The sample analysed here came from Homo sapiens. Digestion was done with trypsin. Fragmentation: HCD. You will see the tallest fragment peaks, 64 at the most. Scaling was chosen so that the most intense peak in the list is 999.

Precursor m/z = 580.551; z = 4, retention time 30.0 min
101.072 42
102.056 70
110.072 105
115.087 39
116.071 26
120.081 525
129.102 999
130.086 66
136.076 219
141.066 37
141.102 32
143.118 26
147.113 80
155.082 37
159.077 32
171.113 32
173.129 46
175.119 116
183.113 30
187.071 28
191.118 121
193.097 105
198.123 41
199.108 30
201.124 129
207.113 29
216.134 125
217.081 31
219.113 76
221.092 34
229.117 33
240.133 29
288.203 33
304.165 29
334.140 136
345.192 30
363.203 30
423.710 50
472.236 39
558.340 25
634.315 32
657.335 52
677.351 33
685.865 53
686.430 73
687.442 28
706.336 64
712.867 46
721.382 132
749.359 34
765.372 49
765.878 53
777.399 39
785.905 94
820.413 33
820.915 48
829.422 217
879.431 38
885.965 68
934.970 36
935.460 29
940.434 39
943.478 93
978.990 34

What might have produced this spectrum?
SKFADLSEAANRNNDALRQAK [99%]

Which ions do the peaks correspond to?
ion	m/z
Imm-Q	101.07
Imm-E	102.06
Imm-F	120.08
y1-H2O+	129.10
y1-NH3+	130.09
y1+	147.11
b2-H2O+	198.12
b2-NH3+	199.11
y2-NH3+	201.12
b2+	216.13
int. FAD	334.14
b3-H2O+	345.19
b3+	363.20
y12-NH3++	677.35
y12++	685.87
y6+	686.43
y13-NH3++	712.87
y13++	721.38
y14-NH3++	777.40
y14++	785.91
y15-H2O++	820.41
y15-NH3++	820.92
y15++	829.42
y16++	885.97
y17-NH3++	934.97
y17++	943.48
y18++	978.99

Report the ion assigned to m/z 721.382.
Assignment for m/z 721.382: y13++, i.e. the last 13 residues (AANRNNDALRQAK), charge 2+.

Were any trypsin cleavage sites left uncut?
3 (after K2, R12 and R18).

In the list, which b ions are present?
b2 and b3.

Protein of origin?
Vimentin (VIM, P08670), residues 293 to 313.